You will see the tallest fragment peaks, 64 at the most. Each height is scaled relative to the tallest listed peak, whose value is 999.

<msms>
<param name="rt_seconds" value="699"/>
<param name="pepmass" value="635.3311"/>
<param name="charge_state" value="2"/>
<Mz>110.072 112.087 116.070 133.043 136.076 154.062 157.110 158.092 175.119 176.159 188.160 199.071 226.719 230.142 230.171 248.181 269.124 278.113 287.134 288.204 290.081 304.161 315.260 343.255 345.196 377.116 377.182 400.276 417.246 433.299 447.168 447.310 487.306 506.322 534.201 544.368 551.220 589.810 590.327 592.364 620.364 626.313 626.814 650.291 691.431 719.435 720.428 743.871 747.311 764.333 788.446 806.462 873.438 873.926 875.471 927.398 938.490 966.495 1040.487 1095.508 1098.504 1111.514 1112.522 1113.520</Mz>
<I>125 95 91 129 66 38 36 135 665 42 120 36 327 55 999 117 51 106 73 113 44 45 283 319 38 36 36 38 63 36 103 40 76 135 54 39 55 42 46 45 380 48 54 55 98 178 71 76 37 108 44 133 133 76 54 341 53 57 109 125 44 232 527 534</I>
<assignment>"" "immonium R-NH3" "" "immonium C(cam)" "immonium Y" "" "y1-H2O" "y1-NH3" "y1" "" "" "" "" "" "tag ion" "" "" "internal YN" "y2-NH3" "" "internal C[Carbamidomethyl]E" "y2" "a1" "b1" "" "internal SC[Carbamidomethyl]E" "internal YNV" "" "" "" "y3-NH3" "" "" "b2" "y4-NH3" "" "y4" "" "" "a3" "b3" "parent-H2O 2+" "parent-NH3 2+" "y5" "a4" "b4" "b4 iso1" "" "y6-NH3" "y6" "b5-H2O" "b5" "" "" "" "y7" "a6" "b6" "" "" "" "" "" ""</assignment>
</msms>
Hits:
1. [TMT6plex]-IYNVSC[Carbamidomethyl]ER (0.99)
Modified residues: a TMT 6/10/11-plex tag on the N-terminus and carbamidomethylation on C6
Residues whose order the peaks leave open: none

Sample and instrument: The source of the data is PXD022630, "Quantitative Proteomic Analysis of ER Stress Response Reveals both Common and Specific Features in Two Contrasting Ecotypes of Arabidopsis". The sample analysed here came from Arabidopsis thaliana. Sample conditions: material: whole seedlings. Proteolytic enzyme: trypsin. The peptide ions were fragmented by HCD; the mass spectrometer was Q Exactive.